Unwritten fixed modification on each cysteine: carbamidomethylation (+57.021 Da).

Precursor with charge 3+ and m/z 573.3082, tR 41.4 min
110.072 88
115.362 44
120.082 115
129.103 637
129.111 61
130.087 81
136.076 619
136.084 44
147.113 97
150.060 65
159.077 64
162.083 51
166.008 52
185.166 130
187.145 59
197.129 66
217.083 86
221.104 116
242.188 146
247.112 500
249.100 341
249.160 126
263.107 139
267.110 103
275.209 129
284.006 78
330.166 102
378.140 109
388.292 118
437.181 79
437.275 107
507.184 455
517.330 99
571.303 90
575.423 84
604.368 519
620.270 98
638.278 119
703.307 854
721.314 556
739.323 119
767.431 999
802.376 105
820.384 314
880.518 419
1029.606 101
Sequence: EHEELTVLYSELKK
Confidence: 0.99
Runners-up: n/a
Chemical formula: C77H124N18O26
Error: +5.4 ppm
Explained intensity: 67%
Organism: Homo sapiens
Observed mass: 1716.903 Da
Ion assignments:
imm(H) 110.072
y1-H2O 129.103
y1-NH3 130.087
imm(Y) 136.076
y1 147.113
internal-SE 217.083
internal-LK 242.188
b2-H2O 249.100
b2 267.110
y2 275.209
internal-SEL 330.166
b3-H2O 378.140
y3 388.292
b4-H2O 507.184
y4 517.330
y5 604.368
b5-H2O 620.270
b5 638.278
b6-H2O 721.314
b6 739.323
y6 767.431
b7-H2O 820.384
y7 880.518

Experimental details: The sample comes from Homo sapiens. Fragmented using HCD.